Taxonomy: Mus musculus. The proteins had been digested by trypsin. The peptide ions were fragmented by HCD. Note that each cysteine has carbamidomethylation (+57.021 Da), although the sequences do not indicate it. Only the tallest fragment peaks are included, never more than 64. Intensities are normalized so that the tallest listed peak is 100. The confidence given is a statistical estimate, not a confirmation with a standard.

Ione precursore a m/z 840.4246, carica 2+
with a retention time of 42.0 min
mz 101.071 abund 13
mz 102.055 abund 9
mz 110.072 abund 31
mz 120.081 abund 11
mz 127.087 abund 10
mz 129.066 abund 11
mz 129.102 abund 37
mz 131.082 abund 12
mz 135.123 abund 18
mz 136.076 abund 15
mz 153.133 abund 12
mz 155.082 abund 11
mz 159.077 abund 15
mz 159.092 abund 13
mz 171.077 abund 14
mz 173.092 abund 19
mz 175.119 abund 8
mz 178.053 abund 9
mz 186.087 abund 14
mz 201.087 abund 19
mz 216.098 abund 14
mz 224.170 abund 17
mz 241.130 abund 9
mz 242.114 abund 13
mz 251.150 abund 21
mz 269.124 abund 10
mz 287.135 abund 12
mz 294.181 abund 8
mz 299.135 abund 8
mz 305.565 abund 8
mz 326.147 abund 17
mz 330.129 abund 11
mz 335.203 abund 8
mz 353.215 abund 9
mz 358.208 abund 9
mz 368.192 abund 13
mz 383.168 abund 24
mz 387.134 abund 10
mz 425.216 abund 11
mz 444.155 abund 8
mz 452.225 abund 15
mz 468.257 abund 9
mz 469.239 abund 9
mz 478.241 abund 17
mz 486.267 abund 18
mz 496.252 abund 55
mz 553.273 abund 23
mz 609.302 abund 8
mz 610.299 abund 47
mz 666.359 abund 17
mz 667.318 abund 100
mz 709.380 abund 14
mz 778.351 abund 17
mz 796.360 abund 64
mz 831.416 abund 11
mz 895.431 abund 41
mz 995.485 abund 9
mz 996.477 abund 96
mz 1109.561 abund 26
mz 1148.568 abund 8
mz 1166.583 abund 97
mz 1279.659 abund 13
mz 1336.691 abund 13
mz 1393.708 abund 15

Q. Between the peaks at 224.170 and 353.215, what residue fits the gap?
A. Here the gap is 129.045, a match for glutamate (E) with its residue mass of 129.043.

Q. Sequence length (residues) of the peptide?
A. Its length is 18 residues.

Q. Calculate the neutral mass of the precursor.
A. Neutral mass: 1678.835 Da; formula: (m/z − 1.00728) × 2.

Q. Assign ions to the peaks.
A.
y1	153.13
y2	224.17
y3	353.22
y5	610.30
y6	667.32
y7	796.36
y8	895.43
y9	996.48
y10	1109.56
y11	1166.58
y12	1279.66
y13	1336.69
y14	1393.71
b2	129.07
b3	186.09
b4	287.14
y1-H2O	135.12
y3-H2O	335.20
y7-H2O	778.35
y11-H2O	1148.57
b4-H2O	269.12
b5-H2O	326.15
b6-H2O	383.17
b7-H2O	496.25
b8-H2O	553.27
b9-H2O	666.36
a2	101.07
parent-H2O 2+	831.42
GP-CO internal	127.09
GT-CO internal	131.08
GP internal	155.08
GT internal	159.08
EA-CO internal	173.09
EA internal	201.09
GTG internal	216.10
PCE internal	387.13
EGPC internal	444.16
immonium E	102.06

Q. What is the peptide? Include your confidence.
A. {"GAGTGGLGLTVEGPCEAK(+6.02)": "very strong, 99%"}